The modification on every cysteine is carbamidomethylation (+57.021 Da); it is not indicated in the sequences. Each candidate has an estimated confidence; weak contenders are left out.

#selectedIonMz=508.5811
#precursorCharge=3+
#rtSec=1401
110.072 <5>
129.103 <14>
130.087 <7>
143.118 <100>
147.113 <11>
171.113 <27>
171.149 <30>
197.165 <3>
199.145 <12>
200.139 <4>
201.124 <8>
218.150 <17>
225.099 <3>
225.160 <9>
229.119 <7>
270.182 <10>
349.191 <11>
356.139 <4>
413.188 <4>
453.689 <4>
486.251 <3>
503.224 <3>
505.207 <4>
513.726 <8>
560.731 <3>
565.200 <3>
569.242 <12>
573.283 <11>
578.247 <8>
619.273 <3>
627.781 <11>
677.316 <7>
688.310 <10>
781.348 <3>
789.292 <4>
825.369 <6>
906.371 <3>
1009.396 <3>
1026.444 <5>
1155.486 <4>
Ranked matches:
* GIVVESNHDSHMAK [0.99]
PTMs: none
Formula: C63H102N20O22S
Monoisotopic mass: 1522.7198 Da
Error: +1.1 ppm
Intensity explained: 91%
Source protein: Na(+)/H(+) exchange regulatory cofactor NHE-RF3 (PDZK1, Q5T2W1)
Protein's organism: Homo sapiens
Residues whose order the peaks leave open: G1-I2, S6-N7
Fragment ions: Imm-H = 110.072, y1-H2O+ = 129.103, y1-NH3+ = 130.087, a2+ = 143.118, y1+ = 147.113, b2+ = 171.113, internal VV-CO = 171.149, internal VV = 199.145, y2-H2O+ = 200.139, y2-NH3+ = 201.124, y2+ = 218.150, internal SH = 225.099, internal VE = 229.119, b3+ = 270.182, y3+ = 349.191, internal SHM = 356.139, y7++ = 413.188, y4+ = 486.251, y9-NH3++ = 505.207, y9++ = 513.726, y10-H2O++ = 569.242, y5+ = 573.283, y10++ = 578.247, y11-NH3++ = 619.273, y11++ = 627.781, y12++ = 677.316, y6+ = 688.310, y7+ = 825.369, y9+ = 1026.444, y10+ = 1155.486

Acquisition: Sample: Homo sapiens. Peptide fragmentation: HCD.